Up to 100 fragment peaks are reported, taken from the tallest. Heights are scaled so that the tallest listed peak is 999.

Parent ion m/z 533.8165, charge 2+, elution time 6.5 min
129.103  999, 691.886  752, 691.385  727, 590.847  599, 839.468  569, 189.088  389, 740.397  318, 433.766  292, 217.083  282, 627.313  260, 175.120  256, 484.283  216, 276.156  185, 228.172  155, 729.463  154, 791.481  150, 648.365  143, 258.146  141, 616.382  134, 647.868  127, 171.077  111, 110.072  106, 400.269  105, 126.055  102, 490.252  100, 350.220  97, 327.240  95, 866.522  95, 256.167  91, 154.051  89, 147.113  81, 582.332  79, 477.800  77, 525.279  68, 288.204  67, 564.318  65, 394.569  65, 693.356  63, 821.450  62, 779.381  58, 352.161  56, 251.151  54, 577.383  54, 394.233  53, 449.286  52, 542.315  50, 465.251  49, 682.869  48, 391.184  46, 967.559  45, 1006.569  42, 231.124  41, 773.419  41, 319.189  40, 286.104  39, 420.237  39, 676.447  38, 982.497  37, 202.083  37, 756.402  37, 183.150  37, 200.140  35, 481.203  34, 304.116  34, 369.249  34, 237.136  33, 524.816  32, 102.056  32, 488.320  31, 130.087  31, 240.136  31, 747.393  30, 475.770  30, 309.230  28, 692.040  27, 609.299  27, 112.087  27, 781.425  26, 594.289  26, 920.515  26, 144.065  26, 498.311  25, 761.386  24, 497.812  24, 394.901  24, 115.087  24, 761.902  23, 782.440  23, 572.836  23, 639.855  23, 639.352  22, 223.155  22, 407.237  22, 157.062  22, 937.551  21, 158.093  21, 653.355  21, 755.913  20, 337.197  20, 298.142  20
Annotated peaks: 147.113 [y1 +K], 276.156 [y2 +E], 391.184 [y3 +D], 490.252 [y4 +V], 627.313 [y5 +H], 740.397 [y6 +I], 839.468 [y7 +V], 420.237 [y7++], 967.559 [y8 +K], 484.283 [y8++], 228.172 [b2 +VK], 327.240 [b3 +V], 577.383 [b5 +IH], 676.447 [b6 +V], 791.481 [b7 +D], 920.515 [b8 +E], 129.103 [y1-H2O], 130.087 [y1-NH3], 258.146 [y2-H2O], 609.299 [y5-H2O], 821.450 [y7-H2O], 475.770 [y8-NH3++], 309.230 [b3-H2O], 524.816 [p-H2O++], 350.220 [int(VIH)], 352.161 [int(HVD)], 449.286 [int(VIHV)], 465.251 [int(IHVD)], 481.203 [int(HVDE)], 102.056 [imm. E], 110.072 [imm. H]
Peptide call: VKVIHVDEK, firm
Formula: C48H83N13O14
Share of listed intensity explained: 40%
Bonds covered: 8 of 8
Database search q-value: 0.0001
From protein: S1 domain profile (DEACI_0540, A0A8S0XAI8)
Residues: 58-66
Taxon: Acididesulfobacillus acetoxydans
Neutral mass: 1065.618 Da
Stretches of unproven order: none
Probable second peptide in the scan: AKHIQTVIR (2+, m/z 533.33): 175.120 [y1], 200.140 [b2], 288.204 [y2], 337.197 [b3], 488.320 [y4], 616.382 [y5], 729.463 [y6], 866.522 [y7]

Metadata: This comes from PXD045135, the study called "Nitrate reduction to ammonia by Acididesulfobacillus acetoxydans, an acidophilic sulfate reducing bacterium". The sample under study is from Acididesulfobacillus acetoxydans. The digestion used trypsin. The instrument in this experiment was Orbitrap Exploris 480; ions were fragmented by HCD.